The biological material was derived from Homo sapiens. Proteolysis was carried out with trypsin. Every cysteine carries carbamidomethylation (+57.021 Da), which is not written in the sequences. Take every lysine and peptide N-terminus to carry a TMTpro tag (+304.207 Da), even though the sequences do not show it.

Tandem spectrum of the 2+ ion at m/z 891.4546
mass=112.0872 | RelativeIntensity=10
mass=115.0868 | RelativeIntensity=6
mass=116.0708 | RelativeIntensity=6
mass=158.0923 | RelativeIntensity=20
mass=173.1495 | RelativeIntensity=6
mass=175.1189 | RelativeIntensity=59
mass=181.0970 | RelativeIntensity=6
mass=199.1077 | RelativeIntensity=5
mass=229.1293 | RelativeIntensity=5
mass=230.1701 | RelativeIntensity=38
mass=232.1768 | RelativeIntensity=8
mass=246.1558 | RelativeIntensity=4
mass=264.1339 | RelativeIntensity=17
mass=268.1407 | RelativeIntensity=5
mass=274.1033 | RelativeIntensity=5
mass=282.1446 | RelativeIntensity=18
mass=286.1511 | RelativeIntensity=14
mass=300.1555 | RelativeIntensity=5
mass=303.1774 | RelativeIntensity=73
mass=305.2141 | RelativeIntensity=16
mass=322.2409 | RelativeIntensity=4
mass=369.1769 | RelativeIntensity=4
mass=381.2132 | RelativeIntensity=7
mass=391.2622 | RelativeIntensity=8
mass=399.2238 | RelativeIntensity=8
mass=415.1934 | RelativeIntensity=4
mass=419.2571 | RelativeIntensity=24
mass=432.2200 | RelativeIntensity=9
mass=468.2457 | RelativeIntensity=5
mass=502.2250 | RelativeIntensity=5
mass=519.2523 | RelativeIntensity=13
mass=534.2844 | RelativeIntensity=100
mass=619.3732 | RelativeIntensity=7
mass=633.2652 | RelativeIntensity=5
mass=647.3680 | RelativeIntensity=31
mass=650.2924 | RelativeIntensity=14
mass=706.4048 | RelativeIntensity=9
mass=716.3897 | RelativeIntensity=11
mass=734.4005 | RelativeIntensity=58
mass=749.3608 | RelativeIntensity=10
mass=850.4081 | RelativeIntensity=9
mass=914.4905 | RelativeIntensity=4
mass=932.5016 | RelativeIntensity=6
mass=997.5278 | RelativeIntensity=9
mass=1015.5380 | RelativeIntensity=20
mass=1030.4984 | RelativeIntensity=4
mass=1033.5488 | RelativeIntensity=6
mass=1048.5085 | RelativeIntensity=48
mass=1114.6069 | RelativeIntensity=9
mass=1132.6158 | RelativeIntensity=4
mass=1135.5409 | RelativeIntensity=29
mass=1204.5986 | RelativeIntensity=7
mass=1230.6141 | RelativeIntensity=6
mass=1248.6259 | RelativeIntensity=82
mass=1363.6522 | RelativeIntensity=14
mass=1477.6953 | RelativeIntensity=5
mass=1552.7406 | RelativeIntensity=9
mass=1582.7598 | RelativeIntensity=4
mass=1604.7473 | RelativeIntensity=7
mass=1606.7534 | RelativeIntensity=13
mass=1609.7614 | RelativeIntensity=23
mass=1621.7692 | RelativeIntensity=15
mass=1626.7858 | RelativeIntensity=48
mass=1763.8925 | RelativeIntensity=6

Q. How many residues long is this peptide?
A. Number of residues: 14.

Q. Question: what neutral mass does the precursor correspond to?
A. The calculation (m/z − 1.00728) × 2 returns 1780.895 Da.

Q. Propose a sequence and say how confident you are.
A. NDLSPTTVMSEGAR
How sure: firm
Lower-ranked matches: none

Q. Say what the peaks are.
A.
534.28: b2
1248.63: y12
303.18: y3
175.12: y1
734.40: b4
1048.51: y10
647.37: b3
1135.54: y11
419.26: b1
158.09: y1-NH3
1015.54: b7-H2O
282.14: int PTT-H2O
305.21: intact tag
650.29: y6
1363.65: y13
286.15: y3-NH3
519.25: y5
716.39: b4-H2O
749.36: y7
112.09: immonium R-NH3
432.22: y4
1114.61: b8-H2O
706.40: a4
850.41: y8
391.26: a1
399.22: int LSPT
619.37: a3
1230.61: y12-H2O
1033.55: b7
181.10: int PT-H2O
932.50: b6
633.27: y6-NH3
274.10: int SEG
502.23: y5-NH3
229.13: y2-NH3
300.16: int PTT
199.11: int PT
1132.62: b8
914.49: b6-H2O
246.16: y2
415.19: y4-NH3
1030.50: y10-H2O

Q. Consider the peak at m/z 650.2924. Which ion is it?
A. You are looking at y6 at m/z 650.2924, which corresponds to the last 6 residues (MSEGAR), charge 1+.

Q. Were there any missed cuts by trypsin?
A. None present.